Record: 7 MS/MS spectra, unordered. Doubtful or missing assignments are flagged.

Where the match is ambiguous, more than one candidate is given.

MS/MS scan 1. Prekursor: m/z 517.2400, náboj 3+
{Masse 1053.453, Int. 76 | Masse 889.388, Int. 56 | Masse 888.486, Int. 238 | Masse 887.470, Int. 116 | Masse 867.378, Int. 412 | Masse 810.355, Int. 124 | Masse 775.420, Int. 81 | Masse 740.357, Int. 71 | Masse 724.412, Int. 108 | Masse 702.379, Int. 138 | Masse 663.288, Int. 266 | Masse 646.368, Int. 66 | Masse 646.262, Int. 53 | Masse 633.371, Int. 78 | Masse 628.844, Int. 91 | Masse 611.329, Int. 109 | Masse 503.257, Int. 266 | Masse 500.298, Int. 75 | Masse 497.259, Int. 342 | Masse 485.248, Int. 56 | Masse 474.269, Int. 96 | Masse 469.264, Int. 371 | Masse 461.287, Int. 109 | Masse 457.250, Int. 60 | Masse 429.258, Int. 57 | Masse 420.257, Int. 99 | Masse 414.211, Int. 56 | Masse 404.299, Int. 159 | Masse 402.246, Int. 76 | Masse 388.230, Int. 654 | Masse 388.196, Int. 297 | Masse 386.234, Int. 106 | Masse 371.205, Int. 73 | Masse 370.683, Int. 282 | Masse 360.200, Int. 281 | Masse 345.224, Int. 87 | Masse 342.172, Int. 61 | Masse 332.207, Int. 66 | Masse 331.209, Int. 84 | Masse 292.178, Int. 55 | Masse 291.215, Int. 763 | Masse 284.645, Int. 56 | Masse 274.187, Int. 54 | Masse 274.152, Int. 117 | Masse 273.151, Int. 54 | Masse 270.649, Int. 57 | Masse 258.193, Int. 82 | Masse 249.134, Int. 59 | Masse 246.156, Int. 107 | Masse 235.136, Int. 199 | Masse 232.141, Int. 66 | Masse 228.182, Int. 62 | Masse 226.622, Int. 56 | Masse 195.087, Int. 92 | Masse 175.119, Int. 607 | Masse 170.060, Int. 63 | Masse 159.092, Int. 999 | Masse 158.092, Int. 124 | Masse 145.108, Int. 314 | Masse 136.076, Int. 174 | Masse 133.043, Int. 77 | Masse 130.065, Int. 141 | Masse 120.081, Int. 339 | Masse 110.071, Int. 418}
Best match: (itraq4)-SQHWGFC(cam)N(deam)NVR
Confidence: confident, 99%
Next best: none found
Monoisotopic mass: 1548.7014 Da
Error: -2.1 ppm
Backbone bonds with an ion: 10 of 10
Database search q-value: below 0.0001
Organism: Mus musculus
Peaks accounted for: 175.12 (y1); 274.19 (y2); 388.23 (y3); 503.26 (y4); 663.29 (y5); 810.36 (y6); 867.38 (y7); 1053.45 (y8); 232.14 (b1); 360.20 (b2); 497.26 (b3); 249.13 (b3++); 342.17 (b4++); 740.36 (b5); 370.68 (b5++); 158.09 (y1-NH3); 371.21 (y3-NH3); 485.25 (y4-H2O); 646.26 (y5-NH3); 332.21 (a2); 469.26 (a3); 110.07 (imm H); 120.08 (imm F); 133.04 (imm C(cam)); 159.09 (imm W); 145.11 (intact tag)

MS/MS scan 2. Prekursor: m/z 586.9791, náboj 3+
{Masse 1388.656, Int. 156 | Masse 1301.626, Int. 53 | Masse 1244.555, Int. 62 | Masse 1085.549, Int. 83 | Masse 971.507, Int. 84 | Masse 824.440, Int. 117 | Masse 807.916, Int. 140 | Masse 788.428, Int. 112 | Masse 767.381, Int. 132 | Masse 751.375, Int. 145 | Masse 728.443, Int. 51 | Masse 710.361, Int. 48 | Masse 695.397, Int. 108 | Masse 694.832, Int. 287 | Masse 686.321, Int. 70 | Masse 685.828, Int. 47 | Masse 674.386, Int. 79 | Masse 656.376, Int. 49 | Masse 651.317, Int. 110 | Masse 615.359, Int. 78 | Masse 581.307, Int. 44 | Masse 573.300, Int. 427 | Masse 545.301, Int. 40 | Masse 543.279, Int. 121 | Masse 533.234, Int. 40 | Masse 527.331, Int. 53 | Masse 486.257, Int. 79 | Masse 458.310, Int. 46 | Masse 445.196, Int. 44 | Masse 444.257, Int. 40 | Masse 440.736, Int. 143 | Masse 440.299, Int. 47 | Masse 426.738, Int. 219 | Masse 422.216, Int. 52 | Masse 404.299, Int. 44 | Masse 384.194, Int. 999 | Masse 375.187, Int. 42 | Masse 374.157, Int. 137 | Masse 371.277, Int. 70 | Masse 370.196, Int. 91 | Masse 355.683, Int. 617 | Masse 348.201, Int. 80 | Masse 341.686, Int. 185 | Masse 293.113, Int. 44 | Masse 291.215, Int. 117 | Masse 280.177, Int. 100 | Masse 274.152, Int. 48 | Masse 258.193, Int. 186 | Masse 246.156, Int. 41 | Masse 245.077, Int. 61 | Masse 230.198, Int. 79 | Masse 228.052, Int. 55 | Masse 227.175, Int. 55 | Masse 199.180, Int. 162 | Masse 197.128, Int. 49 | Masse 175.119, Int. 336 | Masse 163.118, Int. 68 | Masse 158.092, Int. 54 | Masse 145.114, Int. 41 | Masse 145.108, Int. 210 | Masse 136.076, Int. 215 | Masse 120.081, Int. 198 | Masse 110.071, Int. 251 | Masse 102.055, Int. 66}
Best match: no reliable match

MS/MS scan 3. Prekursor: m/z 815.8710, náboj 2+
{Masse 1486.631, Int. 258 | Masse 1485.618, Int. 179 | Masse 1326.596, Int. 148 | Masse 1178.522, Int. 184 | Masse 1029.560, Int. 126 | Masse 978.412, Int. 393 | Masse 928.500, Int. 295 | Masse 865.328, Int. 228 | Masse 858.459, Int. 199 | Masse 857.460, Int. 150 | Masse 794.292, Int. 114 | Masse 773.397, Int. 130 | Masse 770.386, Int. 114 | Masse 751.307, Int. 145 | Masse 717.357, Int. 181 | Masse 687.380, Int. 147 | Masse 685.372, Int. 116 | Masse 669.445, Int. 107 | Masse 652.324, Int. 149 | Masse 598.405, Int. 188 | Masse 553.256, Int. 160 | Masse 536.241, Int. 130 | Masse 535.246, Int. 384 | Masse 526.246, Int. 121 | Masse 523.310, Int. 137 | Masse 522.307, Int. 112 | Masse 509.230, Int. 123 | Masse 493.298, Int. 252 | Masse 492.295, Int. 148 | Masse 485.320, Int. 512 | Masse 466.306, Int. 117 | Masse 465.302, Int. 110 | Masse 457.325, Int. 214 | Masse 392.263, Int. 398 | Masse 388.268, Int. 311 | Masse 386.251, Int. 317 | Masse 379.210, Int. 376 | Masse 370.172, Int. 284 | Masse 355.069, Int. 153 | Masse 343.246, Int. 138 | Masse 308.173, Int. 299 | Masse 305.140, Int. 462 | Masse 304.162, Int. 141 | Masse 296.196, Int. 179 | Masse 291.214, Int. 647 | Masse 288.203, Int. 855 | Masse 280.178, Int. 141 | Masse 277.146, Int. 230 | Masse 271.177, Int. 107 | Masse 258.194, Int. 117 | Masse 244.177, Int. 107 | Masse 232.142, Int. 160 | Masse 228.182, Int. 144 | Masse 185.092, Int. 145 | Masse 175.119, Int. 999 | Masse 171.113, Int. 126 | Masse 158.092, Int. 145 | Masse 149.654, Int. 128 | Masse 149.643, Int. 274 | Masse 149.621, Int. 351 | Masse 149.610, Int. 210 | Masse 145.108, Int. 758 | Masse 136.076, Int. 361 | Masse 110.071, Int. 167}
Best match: (itraq4)-C(cam)FTVLAC(cam)C(cam)SPDR at M+1
Confidence: confident, 99%
Next best: none found
Monoisotopic mass: 1628.7231 Da
Backbone bonds with an ion: 7 of 11
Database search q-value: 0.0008
Organism: Mus musculus
Peaks accounted for: 175.12 (y1); 794.29 (y6); 865.33 (y7); 978.41 (y8); 1178.52 (y10); 305.14 (b1); 553.26 (b3); 652.32 (b4); 158.09 (y1-NH3); 370.17 (y3-NH3); 535.25 (b3-H2O); 277.15 (a1); 145.11 (intact tag)

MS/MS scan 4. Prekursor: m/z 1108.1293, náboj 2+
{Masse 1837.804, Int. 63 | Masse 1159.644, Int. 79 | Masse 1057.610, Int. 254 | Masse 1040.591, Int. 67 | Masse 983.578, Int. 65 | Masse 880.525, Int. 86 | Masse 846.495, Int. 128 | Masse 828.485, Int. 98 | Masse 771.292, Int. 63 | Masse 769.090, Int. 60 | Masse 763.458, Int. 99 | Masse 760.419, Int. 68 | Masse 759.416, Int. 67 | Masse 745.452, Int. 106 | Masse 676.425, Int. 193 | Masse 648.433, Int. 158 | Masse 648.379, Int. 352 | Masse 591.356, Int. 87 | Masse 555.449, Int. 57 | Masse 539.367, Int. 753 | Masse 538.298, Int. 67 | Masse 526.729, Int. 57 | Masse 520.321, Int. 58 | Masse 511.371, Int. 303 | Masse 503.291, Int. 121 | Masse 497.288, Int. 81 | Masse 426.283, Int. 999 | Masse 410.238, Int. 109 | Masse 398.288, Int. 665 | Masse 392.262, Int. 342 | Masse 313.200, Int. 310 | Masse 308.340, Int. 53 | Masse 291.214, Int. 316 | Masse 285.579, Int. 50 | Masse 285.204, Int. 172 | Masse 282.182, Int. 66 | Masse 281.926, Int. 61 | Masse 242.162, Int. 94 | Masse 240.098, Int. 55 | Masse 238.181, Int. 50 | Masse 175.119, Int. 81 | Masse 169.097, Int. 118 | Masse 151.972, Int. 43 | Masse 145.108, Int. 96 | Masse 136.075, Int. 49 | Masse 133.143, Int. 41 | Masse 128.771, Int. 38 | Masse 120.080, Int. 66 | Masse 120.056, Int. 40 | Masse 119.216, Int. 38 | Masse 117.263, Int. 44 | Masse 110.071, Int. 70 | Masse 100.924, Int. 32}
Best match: (itraq4)-PALLHSTFFPALQGAQTK(itraq4)
Confidence: confident, 99%
Next best: none found
Monoisotopic mass: 2214.2405 Da
Error: +1.6 ppm
Backbone bonds with an ion: 12 of 17
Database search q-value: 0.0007
Organism: Mus musculus
Peaks accounted for: 291.21 (y1); 392.26 (y2); 520.32 (y3); 591.36 (y4); 648.38 (y5); 1057.61 (y9); 242.16 (b1); 313.20 (b2); 426.28 (b3); 539.37 (b4); 676.43 (b5); 763.46 (b6); 503.29 (y3-NH3); 759.42 (y6-NH3); 1040.59 (y9-NH3); 745.45 (b6-H2O); 846.50 (b7-H2O); 285.20 (a2); 398.29 (a3); 511.37 (a4); 648.43 (a5); 169.10 (int PA); 282.18 (int PAL); 410.24 (int PALQ); 538.30 (int PALQGA); 110.07 (imm H); 120.08 (imm F); 145.11 (intact tag)

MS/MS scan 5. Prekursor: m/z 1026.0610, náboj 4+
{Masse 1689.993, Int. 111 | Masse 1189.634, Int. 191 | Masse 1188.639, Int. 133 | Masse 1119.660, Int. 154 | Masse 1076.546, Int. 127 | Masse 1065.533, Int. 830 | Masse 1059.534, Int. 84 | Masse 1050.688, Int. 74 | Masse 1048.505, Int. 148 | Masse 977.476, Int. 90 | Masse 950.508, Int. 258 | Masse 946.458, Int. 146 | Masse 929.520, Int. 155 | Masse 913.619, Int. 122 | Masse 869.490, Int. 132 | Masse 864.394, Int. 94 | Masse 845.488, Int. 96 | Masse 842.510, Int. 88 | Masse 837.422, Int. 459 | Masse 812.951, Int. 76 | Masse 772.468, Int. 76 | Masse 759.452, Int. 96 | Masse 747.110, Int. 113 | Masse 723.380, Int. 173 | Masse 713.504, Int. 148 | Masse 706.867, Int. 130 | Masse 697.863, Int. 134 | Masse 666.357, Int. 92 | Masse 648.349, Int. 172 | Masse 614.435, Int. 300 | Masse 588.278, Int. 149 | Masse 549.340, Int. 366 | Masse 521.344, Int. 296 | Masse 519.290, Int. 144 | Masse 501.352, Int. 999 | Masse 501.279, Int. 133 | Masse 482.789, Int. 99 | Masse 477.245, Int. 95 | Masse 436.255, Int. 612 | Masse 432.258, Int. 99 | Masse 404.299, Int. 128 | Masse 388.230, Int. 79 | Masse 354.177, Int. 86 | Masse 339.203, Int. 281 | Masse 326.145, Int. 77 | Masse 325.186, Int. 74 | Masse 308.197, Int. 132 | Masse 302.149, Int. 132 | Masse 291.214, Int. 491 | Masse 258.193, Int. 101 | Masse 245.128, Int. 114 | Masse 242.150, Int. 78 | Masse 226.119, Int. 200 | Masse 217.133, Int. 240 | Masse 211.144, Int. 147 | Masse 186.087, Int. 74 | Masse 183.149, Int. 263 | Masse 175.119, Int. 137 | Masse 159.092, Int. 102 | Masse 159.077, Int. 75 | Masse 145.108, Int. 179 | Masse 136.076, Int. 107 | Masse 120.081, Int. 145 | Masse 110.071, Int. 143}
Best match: (itraq4)-LSSSFGNLDPFGTGQPLPPLQIPQQSAQHSIVLPLK(itraq4) at M+1
Confidence: tentative, 45%
Next best: (itraq4)-LSSSFGNLDPFGTGQ(deam)PLPPLQIPQQSAQHSIVLPLK(itraq4) [tentative, 40%]
Either deamidation, or the instrument picked a heavier isotope.
Organism: Mus musculus
Peaks accounted for, taking the likeliest candidate: 291.21 (y1); 404.30 (y2); 501.35 (y3); 614.44 (y4); 713.50 (y5); 913.62 (y7); 1050.69 (y8); 845.49 (y14++); 1119.66 (y19++); 258.19 (b1); 432.26 (b3); 519.29 (b4); 666.36 (b5); 723.38 (b6); 837.42 (b7); 950.51 (b8); 1065.53 (b9); 501.28 (b4-H2O); 648.35 (b5-H2O); 1048.51 (b9-NH3); 159.08 (int GT); 183.15 (int PL-CO); 186.09 (int GQ); 211.14 (int PL); 217.13 (int PF-CO); 226.12 (int QP); 242.15 (int LQ); 245.13 (int PF); 302.15 (int PFG); 308.20 (int PLP); 339.20 (int QPL); 354.18 (int PQQ); 436.26 (int QPLP); 549.34 (int PPLQI); 588.28 (int PFGTGQ); 110.07 (imm H); 120.08 (imm F); 145.11 (intact tag)

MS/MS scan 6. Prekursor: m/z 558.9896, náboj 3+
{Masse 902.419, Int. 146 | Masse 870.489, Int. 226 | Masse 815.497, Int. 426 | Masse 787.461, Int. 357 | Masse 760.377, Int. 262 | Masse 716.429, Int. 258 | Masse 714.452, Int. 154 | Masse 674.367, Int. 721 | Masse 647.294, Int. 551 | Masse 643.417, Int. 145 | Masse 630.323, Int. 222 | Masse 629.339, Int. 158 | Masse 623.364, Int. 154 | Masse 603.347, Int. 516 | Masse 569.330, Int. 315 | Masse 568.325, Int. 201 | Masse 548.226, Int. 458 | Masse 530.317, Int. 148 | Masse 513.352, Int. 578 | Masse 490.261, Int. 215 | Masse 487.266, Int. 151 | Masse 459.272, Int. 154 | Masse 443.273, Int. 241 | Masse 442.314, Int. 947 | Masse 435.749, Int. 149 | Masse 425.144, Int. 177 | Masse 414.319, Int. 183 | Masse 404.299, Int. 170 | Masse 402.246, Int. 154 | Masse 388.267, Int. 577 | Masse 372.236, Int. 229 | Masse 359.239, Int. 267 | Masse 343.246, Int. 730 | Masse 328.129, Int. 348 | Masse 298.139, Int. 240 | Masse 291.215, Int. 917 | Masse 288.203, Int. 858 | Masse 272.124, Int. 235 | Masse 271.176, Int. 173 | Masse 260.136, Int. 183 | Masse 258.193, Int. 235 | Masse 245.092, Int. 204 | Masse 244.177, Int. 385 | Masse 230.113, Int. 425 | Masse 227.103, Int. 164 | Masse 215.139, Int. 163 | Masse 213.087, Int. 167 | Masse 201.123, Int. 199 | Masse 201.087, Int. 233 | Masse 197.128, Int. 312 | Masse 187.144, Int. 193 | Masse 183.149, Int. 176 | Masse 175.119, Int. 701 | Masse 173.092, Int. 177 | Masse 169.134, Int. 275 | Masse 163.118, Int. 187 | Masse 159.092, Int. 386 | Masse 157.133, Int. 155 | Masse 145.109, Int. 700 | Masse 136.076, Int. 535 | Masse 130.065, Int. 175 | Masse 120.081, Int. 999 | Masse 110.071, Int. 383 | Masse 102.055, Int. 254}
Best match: (itraq4)-AC(cam)GDVLVTAELILR at M+1
Confidence: fairly confident, 90%
Next best: none found
Monoisotopic mass: 1672.9304 Da
Backbone bonds with an ion: 8 of 13
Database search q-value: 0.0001
Organism: Mus musculus
Peaks accounted for: 175.12 (y1); 288.20 (y2); 643.42 (y5); 714.45 (y6); 815.50 (y7); 548.23 (b4); 647.29 (b5); 760.38 (b6); 271.18 (y2-NH3); 102.06 (imm E); 145.11 (intact tag)

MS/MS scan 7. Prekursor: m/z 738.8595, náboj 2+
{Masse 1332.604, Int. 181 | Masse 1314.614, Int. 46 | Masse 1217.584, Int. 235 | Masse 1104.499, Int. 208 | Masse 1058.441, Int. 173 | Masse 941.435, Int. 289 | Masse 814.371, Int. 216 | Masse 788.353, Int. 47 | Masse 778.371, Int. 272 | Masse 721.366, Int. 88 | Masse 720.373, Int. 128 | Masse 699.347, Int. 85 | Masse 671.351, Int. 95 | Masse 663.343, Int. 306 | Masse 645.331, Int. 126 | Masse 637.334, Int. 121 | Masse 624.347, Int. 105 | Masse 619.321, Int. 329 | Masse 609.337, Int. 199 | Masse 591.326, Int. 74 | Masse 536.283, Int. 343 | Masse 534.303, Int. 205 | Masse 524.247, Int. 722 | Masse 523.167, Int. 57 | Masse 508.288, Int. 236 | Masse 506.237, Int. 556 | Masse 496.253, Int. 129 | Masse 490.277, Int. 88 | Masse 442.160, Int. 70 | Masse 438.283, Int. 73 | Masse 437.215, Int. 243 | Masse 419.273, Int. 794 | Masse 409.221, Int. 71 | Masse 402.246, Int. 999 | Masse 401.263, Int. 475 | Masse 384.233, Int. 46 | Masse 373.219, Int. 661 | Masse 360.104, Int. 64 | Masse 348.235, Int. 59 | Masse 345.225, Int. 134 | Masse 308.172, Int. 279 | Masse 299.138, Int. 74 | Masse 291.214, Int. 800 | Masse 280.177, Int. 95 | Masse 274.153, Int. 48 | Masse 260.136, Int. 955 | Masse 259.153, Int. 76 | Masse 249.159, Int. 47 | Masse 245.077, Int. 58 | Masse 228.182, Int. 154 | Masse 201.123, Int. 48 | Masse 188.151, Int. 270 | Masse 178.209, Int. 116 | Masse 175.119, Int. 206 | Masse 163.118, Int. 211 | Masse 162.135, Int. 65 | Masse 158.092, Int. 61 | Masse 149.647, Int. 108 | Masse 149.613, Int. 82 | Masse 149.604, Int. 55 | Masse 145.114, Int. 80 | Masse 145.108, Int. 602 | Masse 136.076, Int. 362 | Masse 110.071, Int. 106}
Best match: (itraq4)-N(deam)LYYDEDQK(itraq4)
Confidence: confident, 99%
Next best: none found
Monoisotopic mass: 1475.7024 Da
Error: +1.4 ppm
Backbone bonds with an ion: 8 of 8
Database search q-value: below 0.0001
Peaks accounted for: 291.21 (y1); 419.27 (y2); 534.30 (y3); 663.34 (y4); 778.37 (y5); 941.44 (y6); 1104.50 (y7); 1217.58 (y8); 260.14 (b1); 373.22 (b2); 536.28 (b3); 699.35 (b4); 814.37 (b5); 1058.44 (b7); 401.26 (y2-H2O); 402.25 (y2-NH3); 645.33 (y4-H2O); 345.23 (a2); 508.29 (a3); 671.35 (a4); 245.08 (int DE); 360.10 (int DED); 442.16 (int YYD); 523.17 (int YDED); 136.08 (imm Y); 145.11 (intact tag)

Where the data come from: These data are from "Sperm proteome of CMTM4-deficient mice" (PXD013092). The sample derives from Mus musculus. The sample: material: sperm; itraq mix: Cmtm4 knockout and wild type. Digestion of the proteins employed trypsin. Mass spectrometer used: Q Exactive.